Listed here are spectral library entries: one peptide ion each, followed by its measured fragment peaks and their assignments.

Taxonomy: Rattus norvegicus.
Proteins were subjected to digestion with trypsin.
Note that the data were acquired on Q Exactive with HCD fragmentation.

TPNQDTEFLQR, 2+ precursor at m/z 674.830
147.113	22	?
158.093	5	y1-17
159.092	6	?
167.082	5	?
171.113	25	a2
173.128	26	?
175.119	64	y1
183.149	6	?
184.108	3	int PN-28
185.128	4	?
198.124	3	?
199.107	29	b2
200.140	6	?
201.087	4	?
201.123	53	?
212.103	23	int PN
215.139	6	?
216.100	5	?
226.080	5	?
228.134	6	?
228.170	6	?
229.119	20	?
231.098	3	int TE
242.150	14	int LQ
243.110	7	int NQ
246.181	51	?
247.129	7	?
248.161	15	?
250.121	4	?
257.160	3	?
274.187	100	?
278.730	3	?
285.154	3	a3
286.153	8	y2-17
290.146	15	?
295.140	7	b3-18
296.125	8	b3-17
296.197	21	?
299.172	14	?
300.155	8	?
300.191	4	?
303.176	24	y2
313.150	4	b3
314.207	28	?
316.114	6	?
330.177	8	?
340.161	7	int PNQ
361.208	19	?
361.245	15	?
397.248	5	?
411.220	4	?
416.261	32	y3
420.206	5	?
429.236	62	?
441.210	6	b4
455.185	9	int PNQD
468.730	14	?
474.289	8	?
500.306	6	?
502.298	4	?
510.301	4	?
526.336	14	?
528.300	7	?
538.233	4	?
543.240	5	?
546.315	4	?
556.238	5	b5
563.329	49	y4
567.767	4	?
607.285	5	?
615.791	7	y10-17^2
624.303	44	y10^2
629.263	18	?
631.346	20	?
641.796	8	?
642.307	6	?
642.670	6	?
657.313	32	?
666.315	24	precursor-17^2
692.376	24	y5
700.853	18	?
793.419	77	y6
839.398	29	?
872.406	16	?
887.472	6	?
890.418	5	?
891.426	8	y7-17
908.445	93	y7
936.433	19	?
1018.486	7	y8-18
1019.479	23	y8-17
1036.502	69	y8
1062.499	18	?
1093.943	5	?
1133.518	20	y9-17
1150.547	77	y9
1161.510	13	?
1173.551	6	?
1191.560	6	?
1246.567	5	?
Conf.: secure

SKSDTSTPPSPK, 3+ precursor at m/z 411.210
141.820	2	?
147.112	3	y1
153.065	2	?
153.102	3	?
157.060	3	?
158.964	19	?
160.908	2	?
161.056	2	?
171.076	4	?
171.112	3	?
175.973	3	?
185.092	3	int PS
198.123	3	b2-18
200.957	4	?
203.066	11	int SD
205.074	2	?
216.133	6	b2
220.944	12	?
226.155	4	y2-18
244.164	34	y2
263.155	39	y5^2
280.925	5	?
281.250	3	?
282.145	13	int PPS
285.630	3	?
293.144	3	?
300.156	3	?
304.113	3	int SDT
308.129	3	?
314.931	26	?
316.925	46	?
331.196	16	y3
341.181	4	?
370.680	11	?
397.208	5	?
399.201	5	y8-17^2
418.189	6	b4
428.250	39	y4
473.100	4	?
501.228	5	b5-18
507.289	3	y5-18
519.241	4	b5
525.244	4	?
525.301	100	y5
570.244	4	?
588.257	11	b6-18
606.267	4	b6
626.355	5	y6
660.332	11	?
689.305	3	b7-18
973.612	3	?
Conf.: secure

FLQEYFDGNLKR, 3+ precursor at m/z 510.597
147.112	8	?
157.097	13	?
167.081	5	?
173.128	68	?
173.143	3	?
175.119	38	y1
185.092	9	?
185.164	5	?
189.087	9	?
195.076	8	?
199.180	3	?
201.123	19	?
212.102	14	?
213.086	8	?
217.080	11	?
223.155	3	?
225.124	5	?
230.113	17	int QE-28
233.140	3	?
233.164	100	a2
235.106	3	int FD-28
240.097	23	int QE-18
241.080	10	?
242.149	14	int LQ
246.089	5	?
247.106	10	?
258.107	18	int QE
258.143	6	?
261.158	21	b2
263.102	9	int FD
263.138	12	?
265.118	22	int EY-28
275.125	3	?
275.170	2	?
283.143	20	?
287.099	5	int DGN
293.112	7	int EY
294.184	23	y5^2
303.213	16	y2
351.697	16	y6^2
376.149	3	?
383.239	10	?
388.253	5	?
389.216	8	b3
403.162	10	int QEY-18
404.143	14	?
416.297	13	y3
417.875	9	?
421.170	9	int QEY
425.231	28	y7^2
426.163	6	int YFD
433.245	3	?
460.260	3	?
489.773	3	?
503.294	3	?
506.763	18	y8^2
513.312	3	y4-17
520.295	7	?
530.342	10	y4
551.211	2	?
562.281	15	y9-18^2
570.336	13	y5-17
571.277	2	?
587.361	92	y5
591.859	3	?
593.291	3	?
597.311	5	?
617.305	6	?
617.795	12	?
619.368	3	?
626.308	51	y10-18^2
626.804	60	y10-17^2
635.311	2	y10^2
647.381	2	?
649.365	5	?
665.256	7	?
666.251	3	?
684.376	7	y6-18
685.363	12	y6-17
687.387	3	?
702.387	89	y6
705.408	3	?
706.381	5	?
749.451	5	?
765.441	5	?
777.418	12	?
819.471	22	?
820.484	31	?
831.445	3	y7-18
832.435	9	y7-17
833.485	7	?
849.455	76	y7
874.425	6	?
891.458	7	?
932.557	11	?
995.500	2	y8-17
1012.517	53	y8
1045.642	7	?
1141.560	17	y9
1252.600	3	y10-17
Conf.: secure

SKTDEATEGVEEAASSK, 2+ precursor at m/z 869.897
216.134	7	b2
217.081	1	?
234.145	3	y2
299.173	1	b3-18
317.182	2	b3
321.176	6	y3
324.145	1	?
352.196	13	?
369.224	3	?
392.213	4	y4
432.206	1	b4
432.259	2	?
463.251	2	y5
510.281	1	?
538.279	9	?
569.315	3	?
578.267	2	?
592.292	2	y6
633.296	1	?
637.344	4	?
653.395	1	?
666.389	5	?
668.342	1	?
677.336	17	?
709.350	10	?
715.323	1	b7-18
721.334	3	y7
726.282	2	?
733.323	2	?
741.308	2	?
748.427	1	?
755.425	1	?
759.361	1	?
761.398	10	?
763.384	4	?
777.372	66	?
783.450	34	?
788.339	2	b16-17^2
805.432	100	?
806.294	8	?
821.397	39	?
824.329	1	?
826.337	2	?
833.364	3	?
851.376	6	?
852.397	5	?
856.487	4	?
860.899	5	precursor-18^2
861.386	2	precursor-17^2
862.376	1	b8
877.425	8	y9
915.417	2	?
932.392	3	?
935.424	1	?
954.399	3	?
956.525	1	?
957.513	1	?
990.431	1	?
1006.460	4	y10
1007.487	1	?
1015.592	1	?
1032.601	10	?
1098.537	5	?
1107.508	7	y11
1178.553	6	y12
1289.595	1	y13-18
1307.618	3	?
1308.604	2	?
1422.627	5	y14
1506.652	1	y15-17
1523.686	7	?
1525.710	1	?
Conf.: probable